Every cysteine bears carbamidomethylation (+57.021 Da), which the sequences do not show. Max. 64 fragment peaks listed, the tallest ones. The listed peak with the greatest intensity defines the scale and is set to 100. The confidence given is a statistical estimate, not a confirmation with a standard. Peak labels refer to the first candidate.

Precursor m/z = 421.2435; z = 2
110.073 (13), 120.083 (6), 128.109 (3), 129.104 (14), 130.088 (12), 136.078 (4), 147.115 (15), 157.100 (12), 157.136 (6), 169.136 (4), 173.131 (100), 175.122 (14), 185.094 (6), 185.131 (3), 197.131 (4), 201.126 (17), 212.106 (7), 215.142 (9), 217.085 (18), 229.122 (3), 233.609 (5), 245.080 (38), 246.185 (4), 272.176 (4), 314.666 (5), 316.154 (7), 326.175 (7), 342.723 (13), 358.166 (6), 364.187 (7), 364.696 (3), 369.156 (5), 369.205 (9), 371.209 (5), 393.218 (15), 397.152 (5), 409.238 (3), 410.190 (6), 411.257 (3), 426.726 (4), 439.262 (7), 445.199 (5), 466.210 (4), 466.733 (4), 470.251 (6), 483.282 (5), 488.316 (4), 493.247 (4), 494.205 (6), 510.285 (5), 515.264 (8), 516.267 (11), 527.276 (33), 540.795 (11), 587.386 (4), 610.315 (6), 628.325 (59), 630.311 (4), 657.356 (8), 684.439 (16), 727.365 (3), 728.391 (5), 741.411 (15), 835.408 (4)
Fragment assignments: 110.07 immonium H | 120.08 immonium F | 157.14 a2 | 175.12 y1 | 185.13 b2 | 272.18 y2 | 364.70 y6++ | 409.24 y3 | 510.29 y4 | 657.36 y5 | 728.39 y6
Potential peptides:
1. LAFTHPR | 0.85
2. none of these | 0.15
Modified residues: none | Molecular formula: C39H60N12O9 | Calculated mass: 840.4606 Da | Precursor error: +14.0 ppm | Explained intensity: 11% | Bonds covered: 6 of 6 | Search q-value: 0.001 | Observed mass: 840.472 Da | Order taken from the database: none

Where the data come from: Sample details: material: bacterial cells; medium: meat simulation medium; time: exponential growth phase. Peptides were produced with trypsin as the protease. MS instrument: Q Exactive HF-X | fragmentation: HCD.